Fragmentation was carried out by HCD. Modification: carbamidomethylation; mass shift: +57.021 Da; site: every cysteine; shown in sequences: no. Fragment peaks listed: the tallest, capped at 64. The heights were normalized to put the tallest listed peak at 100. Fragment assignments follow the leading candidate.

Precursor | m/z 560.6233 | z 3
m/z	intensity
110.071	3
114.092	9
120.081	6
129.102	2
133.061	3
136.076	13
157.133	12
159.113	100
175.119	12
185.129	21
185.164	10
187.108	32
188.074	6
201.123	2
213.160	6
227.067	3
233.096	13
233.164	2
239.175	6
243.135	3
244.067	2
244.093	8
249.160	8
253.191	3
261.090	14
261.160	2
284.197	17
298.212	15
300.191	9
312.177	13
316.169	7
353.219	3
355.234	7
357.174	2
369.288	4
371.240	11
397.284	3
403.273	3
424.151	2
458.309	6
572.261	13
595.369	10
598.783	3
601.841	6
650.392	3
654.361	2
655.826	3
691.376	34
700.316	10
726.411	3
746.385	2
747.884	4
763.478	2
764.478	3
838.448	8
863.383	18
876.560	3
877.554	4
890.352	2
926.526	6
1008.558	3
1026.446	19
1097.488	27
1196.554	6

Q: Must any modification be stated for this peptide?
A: Negative.

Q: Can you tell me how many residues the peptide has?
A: 14 residues in total.

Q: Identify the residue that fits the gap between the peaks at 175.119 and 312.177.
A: With a residue mass of 137.059, histidine (H) matches the gap of 137.058.

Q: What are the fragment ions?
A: {"175.119": "y1", "312.177": "y2", "572.261": "y4", "700.316": "y5", "863.383": "y6", "1026.446": "y7", "1097.488": "y8", "1196.554": "y9", "598.783": "y9(2+)", "187.108": "b2", "300.191": "b3", "353.219": "b4-H2O", "159.113": "a2", "157.133": "internal LA-CO", "185.129": "internal LA", "185.164": "internal VL-CO", "213.160": "internal VL", "233.096": "internal ME-CO", "261.090": "internal ME", "284.197": "internal VLA", "298.212": "internal LAL", "355.234": "internal ALVA", "397.284": "internal VLAL", "110.071": "imm(H)", "136.076": "imm(Y)"}

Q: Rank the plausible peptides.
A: SVLALVAYYQMEHR, near certain

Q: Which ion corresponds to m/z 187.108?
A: The annotation at m/z 187.108 is b2, which stands for the first 2 residues (SV), charge 1+.

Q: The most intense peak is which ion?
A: m/z 159.113, ion a2, the first 2 residues (SV), charge 1+, minus CO.